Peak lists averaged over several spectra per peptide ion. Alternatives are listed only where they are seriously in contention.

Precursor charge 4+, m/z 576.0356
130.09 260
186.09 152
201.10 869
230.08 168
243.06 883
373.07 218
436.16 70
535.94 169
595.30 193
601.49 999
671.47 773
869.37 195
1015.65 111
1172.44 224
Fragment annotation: 869.37: y8 | 1172.44: y11 +TTT | 601.49: y17+++ | 1015.65: y19++ +EV | 201.10: b4++ | 130.09: y1-NH3 | 186.09: y2-H2O | 595.30: y17-H2O+++ | 671.47: y19-H2O+++ | 373.07: a4
Sequence: GTIEVVGTDKETTTQGHDDLGK
P(correct): 60%
Could also be: none found

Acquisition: Species sampled: Zea mays. The experiment used HCD for fragmentation. Low-resolution MS/MS; allow 0.5 m/z on fragment masses.